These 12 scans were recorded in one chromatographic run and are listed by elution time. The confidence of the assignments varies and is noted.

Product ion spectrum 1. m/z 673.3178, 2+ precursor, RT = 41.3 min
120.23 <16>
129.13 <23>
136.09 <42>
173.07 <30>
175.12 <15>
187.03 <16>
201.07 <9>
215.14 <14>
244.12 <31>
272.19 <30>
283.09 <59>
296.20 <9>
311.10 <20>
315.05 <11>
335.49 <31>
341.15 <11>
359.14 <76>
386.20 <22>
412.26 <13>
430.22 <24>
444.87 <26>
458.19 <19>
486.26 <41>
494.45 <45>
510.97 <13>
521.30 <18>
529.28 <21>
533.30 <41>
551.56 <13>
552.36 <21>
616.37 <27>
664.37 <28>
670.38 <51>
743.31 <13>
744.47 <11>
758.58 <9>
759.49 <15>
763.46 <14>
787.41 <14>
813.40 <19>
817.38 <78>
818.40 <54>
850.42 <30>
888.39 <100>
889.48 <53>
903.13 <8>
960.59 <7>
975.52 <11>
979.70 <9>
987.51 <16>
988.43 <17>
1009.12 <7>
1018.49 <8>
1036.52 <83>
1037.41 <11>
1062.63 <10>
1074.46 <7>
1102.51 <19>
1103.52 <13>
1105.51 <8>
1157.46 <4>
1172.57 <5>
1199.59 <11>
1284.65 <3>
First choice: DGADVAFHFNPR
Probability: 99%
Competing matches: none found
Elemental formula: C60H84N18O18
Termini: one end was not made by the enzyme
What each peak is: 175.12: y1; 272.19: y2; 386.20: y3; 533.30: y4; 670.38: y5; 817.38: y6; 888.39: y7; 444.87: y7++; 987.51: y8; 494.45: y8++; 1102.51: y9; 173.07: b2; 244.12: b3; 359.14: b4; 458.19: b5; 529.28: b6; 813.40: b8; 960.59: b9; 1074.46: b10; 341.15: b4-H2O; 430.22: a5; 664.37: precursor-H2O++; 120.23: imm(F); 889.48: y7 iso1; 1103.52: y9 iso1

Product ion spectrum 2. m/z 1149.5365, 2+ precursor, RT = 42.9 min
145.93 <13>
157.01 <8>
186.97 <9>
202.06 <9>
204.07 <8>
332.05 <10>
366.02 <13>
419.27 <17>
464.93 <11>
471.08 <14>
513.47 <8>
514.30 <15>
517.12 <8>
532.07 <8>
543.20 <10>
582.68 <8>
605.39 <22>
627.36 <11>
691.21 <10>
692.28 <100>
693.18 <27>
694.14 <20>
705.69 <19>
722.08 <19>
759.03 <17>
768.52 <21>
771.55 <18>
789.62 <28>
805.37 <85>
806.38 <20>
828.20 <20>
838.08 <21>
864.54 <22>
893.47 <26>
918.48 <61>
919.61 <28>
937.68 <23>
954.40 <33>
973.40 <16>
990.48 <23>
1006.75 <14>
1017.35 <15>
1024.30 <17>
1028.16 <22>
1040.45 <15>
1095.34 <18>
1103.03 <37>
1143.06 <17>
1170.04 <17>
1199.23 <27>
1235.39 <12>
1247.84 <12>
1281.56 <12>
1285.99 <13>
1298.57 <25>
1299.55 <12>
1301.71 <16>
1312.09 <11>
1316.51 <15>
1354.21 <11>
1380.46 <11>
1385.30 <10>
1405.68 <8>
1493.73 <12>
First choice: NM[+15.9949]IIDRENQC[+47.9847]VIISGESGAGK
Probability: 35%
Competing matches: none found
What each peak is: 204.07: y2; 332.05: y4; 419.27: y5; 605.39: y7; 692.28: y8; 805.37: y9; 918.48: y10; 1017.35: y11; 1281.56: b10; 1380.46: b11; 1493.73: b12; 471.08: b4-NH3; 693.18: y8 iso1; 806.38: y9 iso1; 919.61: y10 iso1

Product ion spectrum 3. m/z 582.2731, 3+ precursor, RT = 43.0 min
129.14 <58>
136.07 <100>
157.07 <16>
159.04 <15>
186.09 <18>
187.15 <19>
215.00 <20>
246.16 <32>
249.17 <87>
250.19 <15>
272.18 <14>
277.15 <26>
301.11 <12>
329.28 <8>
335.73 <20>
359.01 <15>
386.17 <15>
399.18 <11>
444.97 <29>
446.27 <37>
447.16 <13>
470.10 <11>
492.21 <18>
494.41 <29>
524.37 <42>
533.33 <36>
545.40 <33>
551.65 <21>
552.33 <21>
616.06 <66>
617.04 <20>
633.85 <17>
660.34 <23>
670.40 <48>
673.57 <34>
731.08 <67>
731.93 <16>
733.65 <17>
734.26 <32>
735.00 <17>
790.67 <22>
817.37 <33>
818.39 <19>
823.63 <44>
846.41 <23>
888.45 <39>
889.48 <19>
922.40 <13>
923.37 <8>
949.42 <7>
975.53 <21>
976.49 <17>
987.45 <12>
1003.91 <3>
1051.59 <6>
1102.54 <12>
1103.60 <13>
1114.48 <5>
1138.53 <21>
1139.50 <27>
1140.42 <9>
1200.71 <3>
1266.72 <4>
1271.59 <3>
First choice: VGQDDGADVAFHFNPR
Probability: 99%
Competing matches: none found
Elemental formula: C76H109N23O25
Termini: one end was not made by the enzyme
What each peak is: 272.18: y2; 386.17: y3; 533.33: y4; 670.40: y5; 335.73: y5++; 817.37: y6; 888.45: y7; 444.97: y7++; 987.45: y8; 494.41: y8++; 1102.54: y9; 551.65: y9++; 616.06: y11++; 673.57: y12++; 731.08: y13++; 823.63: y15++; 157.07: b2; 129.14: a2; 818.39: y6 iso1; 889.48: y7 iso1

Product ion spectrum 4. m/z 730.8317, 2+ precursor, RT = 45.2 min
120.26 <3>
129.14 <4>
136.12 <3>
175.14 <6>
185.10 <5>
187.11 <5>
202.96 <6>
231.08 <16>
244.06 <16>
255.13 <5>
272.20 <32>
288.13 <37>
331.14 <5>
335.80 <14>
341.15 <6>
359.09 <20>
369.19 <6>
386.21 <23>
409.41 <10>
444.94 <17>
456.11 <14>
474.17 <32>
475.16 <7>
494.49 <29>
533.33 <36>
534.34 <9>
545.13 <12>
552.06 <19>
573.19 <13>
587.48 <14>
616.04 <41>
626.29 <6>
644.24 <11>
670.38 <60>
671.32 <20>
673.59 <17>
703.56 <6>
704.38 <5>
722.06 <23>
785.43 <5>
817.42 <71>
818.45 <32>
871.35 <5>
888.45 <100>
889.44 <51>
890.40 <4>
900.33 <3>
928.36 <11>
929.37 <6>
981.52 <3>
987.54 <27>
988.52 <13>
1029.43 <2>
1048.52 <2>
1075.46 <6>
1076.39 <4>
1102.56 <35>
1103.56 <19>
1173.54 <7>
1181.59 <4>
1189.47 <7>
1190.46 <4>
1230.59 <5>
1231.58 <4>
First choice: DDGADVAFHFNPR
Probability: 99%
Competing matches: none found
Elemental formula: C64H89N19O21
Termini: one end was not made by the enzyme
What each peak is: 175.14: y1; 272.20: y2; 386.21: y3; 533.33: y4; 670.38: y5; 817.42: y6; 409.41: y6++; 888.45: y7; 444.94: y7++; 987.54: y8; 494.49: y8++; 1102.56: y9; 552.06: y9++; 1173.54: y10; 587.48: y10++; 1230.59: y11; 616.04: y11++; 673.59: y12++; 231.08: b2; 288.13: b3; 359.09: b4; 474.17: b5; 573.19: b6; 644.24: b7; 928.36: b9; 1075.46: b10; 1189.47: b11; 255.13: y2-NH3; 369.19: y3-NH3; 871.35: y7-NH3; 341.15: b4-H2O; 456.11: b5-H2O; 626.29: b7-H2O; 202.96: a2; 331.14: a4; 900.33: a9; 722.06: precursor-H2O++; 475.16: b5 iso1; 534.34: y4 iso1; 671.32: y5 iso1; 818.45: y6 iso1; 889.44: y7 iso1; 929.37: b9 iso1; 988.52: y8 iso1; 1076.39: b10 iso1; 1103.56: y9 iso1; 1190.46: b11 iso1; 1231.58: y11 iso1

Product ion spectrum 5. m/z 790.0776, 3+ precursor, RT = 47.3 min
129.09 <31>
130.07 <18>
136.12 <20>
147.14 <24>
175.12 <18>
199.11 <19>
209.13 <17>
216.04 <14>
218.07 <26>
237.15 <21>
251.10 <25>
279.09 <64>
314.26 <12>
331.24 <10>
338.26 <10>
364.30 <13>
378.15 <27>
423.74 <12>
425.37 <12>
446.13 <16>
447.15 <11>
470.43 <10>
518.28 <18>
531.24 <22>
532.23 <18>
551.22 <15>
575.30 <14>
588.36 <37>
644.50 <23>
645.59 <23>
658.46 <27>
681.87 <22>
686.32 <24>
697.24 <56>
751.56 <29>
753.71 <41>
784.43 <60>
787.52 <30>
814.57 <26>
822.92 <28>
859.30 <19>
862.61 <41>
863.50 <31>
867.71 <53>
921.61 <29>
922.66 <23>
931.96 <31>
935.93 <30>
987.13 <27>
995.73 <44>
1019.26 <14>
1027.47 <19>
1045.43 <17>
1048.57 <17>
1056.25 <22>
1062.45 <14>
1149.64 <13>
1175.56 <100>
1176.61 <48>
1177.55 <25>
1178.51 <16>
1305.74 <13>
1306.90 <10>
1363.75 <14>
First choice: DYVQKAQTKEQADFAIEALAK with an M+1 precursor
Probability: 99%
Competing matches: none found
Elemental formula: C105H167N27O35
What each peak is: 147.14: y1; 218.07: y2; 331.24: y3; 531.24: y5; 1048.57: y10; 1305.74: y12; 867.71: y16++; 931.96: y17++; 995.73: y18++; 697.24: y19+++; 751.56: y20+++; 279.09: b2; 378.15: b3; 1062.45: b9; 753.71: b13++; 575.30: b15+++; 1019.26: b18++; 129.09: y1-H2O; 822.92: y15-H2O++; 251.10: a2; 644.50: y6 or y12-H2O++; 862.61: b15++ or y8; 1045.43: y19++ or b9-NH3; 136.12: imm(Y); 1306.90: y12 iso1

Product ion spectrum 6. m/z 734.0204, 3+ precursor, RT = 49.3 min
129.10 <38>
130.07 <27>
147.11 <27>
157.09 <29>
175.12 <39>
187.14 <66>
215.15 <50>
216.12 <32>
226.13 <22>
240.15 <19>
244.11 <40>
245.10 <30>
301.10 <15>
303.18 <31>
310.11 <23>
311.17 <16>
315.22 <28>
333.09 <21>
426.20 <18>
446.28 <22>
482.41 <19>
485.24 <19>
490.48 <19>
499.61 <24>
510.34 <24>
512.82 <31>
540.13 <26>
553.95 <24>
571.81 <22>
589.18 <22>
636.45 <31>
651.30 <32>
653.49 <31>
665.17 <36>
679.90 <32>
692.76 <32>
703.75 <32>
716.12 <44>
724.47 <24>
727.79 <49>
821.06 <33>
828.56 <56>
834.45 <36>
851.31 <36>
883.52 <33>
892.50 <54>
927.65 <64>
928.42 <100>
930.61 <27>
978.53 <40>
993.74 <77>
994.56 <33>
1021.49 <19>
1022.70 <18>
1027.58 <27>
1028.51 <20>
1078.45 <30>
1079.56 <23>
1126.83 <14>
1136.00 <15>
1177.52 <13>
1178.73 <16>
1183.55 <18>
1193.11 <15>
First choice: NEEDAGKMFVGGLSWDTSKK with an M+1 precursor
Probability: 90%
Competing matches: none found
Elemental formula: C95H147N25O33S
Protein: Heterogeneous nuclear ribonucleoprotein A/B (Hnrnpab, Q99020)
Species: Mus musculus
What each peak is: 147.11: y1; 851.31: y7; 426.20: y7++; 1021.49: y9; 1078.45: y10; 540.13: y10++; 1177.52: y11; 589.18: y11++; 821.06: y15++; 978.53: y18++; 244.11: b2; 129.10: y1-H2O; 446.28: y4-NH3; 226.13: b2-H2O; 727.79: precursor-H2O+++; 1079.56: y10 iso1

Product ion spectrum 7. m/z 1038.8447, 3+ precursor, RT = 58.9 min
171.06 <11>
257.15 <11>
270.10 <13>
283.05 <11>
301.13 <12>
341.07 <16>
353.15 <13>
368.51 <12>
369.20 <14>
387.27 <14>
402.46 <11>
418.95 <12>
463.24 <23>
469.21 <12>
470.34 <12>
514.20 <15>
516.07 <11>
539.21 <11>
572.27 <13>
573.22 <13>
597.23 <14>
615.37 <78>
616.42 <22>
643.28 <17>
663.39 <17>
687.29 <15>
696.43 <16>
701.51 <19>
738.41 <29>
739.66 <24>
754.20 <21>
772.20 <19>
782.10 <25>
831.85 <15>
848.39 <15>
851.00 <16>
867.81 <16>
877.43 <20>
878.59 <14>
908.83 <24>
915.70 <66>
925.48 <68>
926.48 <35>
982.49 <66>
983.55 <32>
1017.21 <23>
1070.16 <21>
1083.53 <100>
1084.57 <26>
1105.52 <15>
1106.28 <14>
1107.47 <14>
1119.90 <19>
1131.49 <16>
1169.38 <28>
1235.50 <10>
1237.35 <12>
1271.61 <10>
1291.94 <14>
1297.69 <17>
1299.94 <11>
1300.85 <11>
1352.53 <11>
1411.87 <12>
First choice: GETVEFDVVEGEKGAEAANVTGPGGVPVQGSK
Probability: 90%
Competing matches: none found
Elemental formula: C133H212N36O50
Protein: Y-box-binding protein 1 (Ybx1, P62960)
Species: Mus musculus
Termini: one end was not made by the enzyme
What each peak is: 615.37: y6; 925.48: y10; 463.24: y10++; 982.49: y11; 1083.53: y12; 848.39: y19++; 1070.16: y23++; 1119.90: y24++; 1169.38: y25++; 387.27: b4; 663.39: b6; 877.43: b8; 1105.52: b10; 696.43: y7-H2O; 270.10: b3-H2O; 369.20: b4-H2O; 616.42: y6 iso1; 878.59: b8 iso1; 926.48: y10 iso1; 983.55: y11 iso1; 1084.57: y12 iso1

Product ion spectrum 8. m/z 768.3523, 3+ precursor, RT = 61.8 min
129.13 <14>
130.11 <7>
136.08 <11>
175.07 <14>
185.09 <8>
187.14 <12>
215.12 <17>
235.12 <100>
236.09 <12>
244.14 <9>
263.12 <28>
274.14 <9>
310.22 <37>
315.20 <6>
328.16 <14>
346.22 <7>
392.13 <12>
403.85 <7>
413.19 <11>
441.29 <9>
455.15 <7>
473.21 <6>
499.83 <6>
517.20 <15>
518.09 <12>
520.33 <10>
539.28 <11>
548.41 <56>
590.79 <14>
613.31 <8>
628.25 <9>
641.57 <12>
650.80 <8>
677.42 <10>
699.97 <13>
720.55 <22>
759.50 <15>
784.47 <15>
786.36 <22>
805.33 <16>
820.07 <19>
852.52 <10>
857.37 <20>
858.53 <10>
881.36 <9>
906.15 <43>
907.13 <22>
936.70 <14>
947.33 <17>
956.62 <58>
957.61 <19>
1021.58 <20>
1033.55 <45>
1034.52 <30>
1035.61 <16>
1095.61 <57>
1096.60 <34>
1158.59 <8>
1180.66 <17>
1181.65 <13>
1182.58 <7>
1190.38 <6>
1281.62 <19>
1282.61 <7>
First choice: DFETGDAGASATFPMQCSALRK
Probability: 90%
Competing matches: none found
What each peak is: 244.14: y4++; 677.42: y6; 1033.55: y9; 1180.66: y10; 590.79: y10++; 1281.62: y11; 641.57: y11++; 720.55: y13++; 784.47: y15++; 820.07: y16++; 906.15: y18++; 956.62: y19++; 263.12: b2; 392.13: b3; 129.13: y1-H2O; 235.12: a2; 1034.52: y9 iso1; 1181.65: y10 iso1; 1282.61: y11 iso1

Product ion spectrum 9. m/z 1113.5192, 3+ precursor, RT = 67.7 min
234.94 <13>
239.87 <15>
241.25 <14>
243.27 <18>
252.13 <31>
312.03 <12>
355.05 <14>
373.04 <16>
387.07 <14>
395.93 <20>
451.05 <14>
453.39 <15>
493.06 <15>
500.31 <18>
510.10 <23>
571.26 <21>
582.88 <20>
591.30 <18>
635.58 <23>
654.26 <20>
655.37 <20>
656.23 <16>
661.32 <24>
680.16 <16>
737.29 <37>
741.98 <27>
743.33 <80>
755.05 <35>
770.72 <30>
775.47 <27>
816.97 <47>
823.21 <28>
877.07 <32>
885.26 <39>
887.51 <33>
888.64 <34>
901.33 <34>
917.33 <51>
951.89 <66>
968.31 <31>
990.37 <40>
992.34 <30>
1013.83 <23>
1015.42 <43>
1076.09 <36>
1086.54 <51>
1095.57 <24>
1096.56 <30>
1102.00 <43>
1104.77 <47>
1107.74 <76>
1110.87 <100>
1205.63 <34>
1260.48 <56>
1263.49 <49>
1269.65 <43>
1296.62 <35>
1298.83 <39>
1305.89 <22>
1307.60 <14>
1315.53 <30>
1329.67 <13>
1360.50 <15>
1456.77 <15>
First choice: NHEEEMN[Deamidated]ALRGQVGGEINVEMDAAPGVDLSR
Probability: 40%
Competing matches: NHEEEMNALRGQVGGEIN[Deamidated]VEMDAAPGVDLSR 25%; NHEEEMNALRGQ[Deamidated]VGGEINVEMDAAPGVDLSR 10%
Too few site-determining ions to place the modification firmly.
What each peak is (best match): 743.33: y7; 1260.48: y12; 680.16: y13++; 252.13: b2; 510.10: b4; 877.07: b16++; 990.37: b18++; 1104.77: b20++; 1263.49: b23++; 1298.83: b24++; 571.26: y5-H2O; 234.94: b2-NH3; 493.06: b4-NH3; 1095.57: b20-H2O++; 885.26: b7 or y9; 1107.74: precursor-H2O+++

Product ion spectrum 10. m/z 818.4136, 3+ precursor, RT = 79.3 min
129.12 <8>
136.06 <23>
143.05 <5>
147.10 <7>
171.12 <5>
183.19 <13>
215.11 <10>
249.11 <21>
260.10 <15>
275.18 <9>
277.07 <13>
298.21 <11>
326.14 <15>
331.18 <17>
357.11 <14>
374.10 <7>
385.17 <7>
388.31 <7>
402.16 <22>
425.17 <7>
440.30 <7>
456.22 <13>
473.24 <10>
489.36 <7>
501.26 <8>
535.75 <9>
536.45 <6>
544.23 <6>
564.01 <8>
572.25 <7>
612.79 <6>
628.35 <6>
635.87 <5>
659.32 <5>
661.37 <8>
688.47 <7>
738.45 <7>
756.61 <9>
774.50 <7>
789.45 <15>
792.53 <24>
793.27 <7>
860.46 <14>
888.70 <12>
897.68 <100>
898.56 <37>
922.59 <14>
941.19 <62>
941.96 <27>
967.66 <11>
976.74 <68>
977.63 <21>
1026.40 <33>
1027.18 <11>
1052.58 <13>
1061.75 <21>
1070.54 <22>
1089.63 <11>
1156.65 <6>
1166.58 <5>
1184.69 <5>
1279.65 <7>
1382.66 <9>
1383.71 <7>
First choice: AGMAAVASPISNCDLESFAQTLKK with an M+1 precursor
Probability: 90%
Competing matches: none found
Protein: Long-chain fatty acid transport protein 4 (Slc27a4, Q91VE0)
Species: Mus musculus
What each peak is: 147.10: y1; 275.18: y2; 388.31: y3; 489.36: y4; 688.47: y6; 922.59: y8; 1279.65: y11; 1382.66: y12; 792.53: y14++; 897.68: y16++; 941.19: y17++; 976.74: y18++; 1026.40: y19++; 1061.75: y20++; 260.10: b3; 331.18: b4; 402.16: b5; 501.26: b6; 572.25: b7; 659.32: b8; 1070.54: b12; 535.75: b12++; 1089.63: b22++; 888.70: y16-H2O++; 967.66: y18-H2O++; 738.45: b9-H2O; 635.87: b14-H2O++; 473.24: a6; 1052.58: b12-H2O or y20-H2O++

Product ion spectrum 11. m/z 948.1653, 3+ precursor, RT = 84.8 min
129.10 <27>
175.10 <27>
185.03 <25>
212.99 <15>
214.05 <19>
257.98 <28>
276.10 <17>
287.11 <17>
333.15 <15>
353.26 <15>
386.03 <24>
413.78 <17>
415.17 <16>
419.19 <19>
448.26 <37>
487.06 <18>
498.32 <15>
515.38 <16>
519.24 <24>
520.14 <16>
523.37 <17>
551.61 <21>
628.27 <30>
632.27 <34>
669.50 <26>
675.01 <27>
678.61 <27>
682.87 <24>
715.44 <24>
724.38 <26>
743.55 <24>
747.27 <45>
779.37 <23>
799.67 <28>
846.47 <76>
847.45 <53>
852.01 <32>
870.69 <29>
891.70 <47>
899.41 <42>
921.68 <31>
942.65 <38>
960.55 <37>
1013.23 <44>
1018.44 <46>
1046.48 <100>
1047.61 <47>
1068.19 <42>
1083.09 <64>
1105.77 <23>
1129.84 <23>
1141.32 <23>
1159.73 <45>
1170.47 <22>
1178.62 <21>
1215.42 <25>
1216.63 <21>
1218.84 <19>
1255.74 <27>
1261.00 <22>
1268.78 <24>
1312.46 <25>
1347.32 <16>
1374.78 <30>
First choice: GDNVLQEKEQITISQLSLVDLAGSER
Probability: 99%
Competing matches: none found
Elemental formula: C120H204N34O45
Protein: Kinesin-like protein KIF23 (Kif23, E9Q5G3)
Species: Mus musculus
Termini: one end was not made by the enzyme
What each peak is: 175.10: y1; 448.26: y4; 519.24: y5; 632.27: y6; 747.27: y7; 846.47: y8; 1046.48: y10; 1159.73: y11; 1374.78: y13; 287.11: b3; 386.03: b4; 1013.23: b9; 678.61: b12++; 899.41: b16++; 942.65: b17++; 847.45: y8 iso1; 1047.61: y10 iso1

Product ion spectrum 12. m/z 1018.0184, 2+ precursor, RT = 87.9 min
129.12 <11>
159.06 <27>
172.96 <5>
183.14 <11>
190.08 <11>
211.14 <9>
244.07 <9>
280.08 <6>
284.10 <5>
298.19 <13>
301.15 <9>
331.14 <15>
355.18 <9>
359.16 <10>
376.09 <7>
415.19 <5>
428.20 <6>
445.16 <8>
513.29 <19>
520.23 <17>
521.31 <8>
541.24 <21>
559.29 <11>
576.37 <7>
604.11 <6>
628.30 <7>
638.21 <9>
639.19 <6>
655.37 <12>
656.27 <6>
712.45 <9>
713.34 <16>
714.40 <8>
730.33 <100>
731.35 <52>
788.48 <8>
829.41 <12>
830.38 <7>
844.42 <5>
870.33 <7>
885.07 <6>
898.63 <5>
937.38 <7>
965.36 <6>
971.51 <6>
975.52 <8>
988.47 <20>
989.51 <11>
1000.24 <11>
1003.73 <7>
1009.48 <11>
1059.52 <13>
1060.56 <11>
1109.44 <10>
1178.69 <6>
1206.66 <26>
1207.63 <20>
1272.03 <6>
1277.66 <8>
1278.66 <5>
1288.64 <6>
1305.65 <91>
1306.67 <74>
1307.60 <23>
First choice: KIGYNPDTVAFVPISGWNG
Probability: 99%
Competing matches: none found
Elemental formula: C95H139N23O27
Protein: Elongation factor 1-alpha 1 (Eef1a1, P10126)
Species: Mus musculus
Termini: one end was not made by the enzyme
What each peak is: 190.08: y2; 376.09: y3; 520.23: y5; 730.33: y7; 829.41: y8; 576.37: b5; 788.48: b7; 988.47: b9; 1059.52: b10; 1206.66: b11; 1305.65: b12; 172.96: y2-NH3; 359.16: y3-NH3; 415.19: y4-H2O; 713.34: y7-NH3; 445.16: b4-NH3; 559.29: b5-NH3; 655.37: b6-H2O; 971.51: b9-NH3; 1288.64: b12-NH3; 1178.69: a11; 1277.66: a12; 159.06: imm(W); 521.31: y5 iso1; 714.40: y7-NH3 iso1; 731.35: y7 iso1; 830.38: y8 iso1; 989.51: b9 iso1; 1060.56: b10 iso1; 1207.63: b11 iso1; 1306.67: b12 iso1

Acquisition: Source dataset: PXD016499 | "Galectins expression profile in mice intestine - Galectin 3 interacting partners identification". Species sampled: Mus musculus. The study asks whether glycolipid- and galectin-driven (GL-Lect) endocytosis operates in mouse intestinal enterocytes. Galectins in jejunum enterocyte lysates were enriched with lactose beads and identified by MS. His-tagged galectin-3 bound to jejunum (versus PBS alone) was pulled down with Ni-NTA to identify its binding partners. Experimental condition: strain: C57BL/6; material: jejunum enterocytes. The enzyme used for digestion was trypsin. Precursors were fragmented using HCD. Fragment tolerance: 0.5 m/z.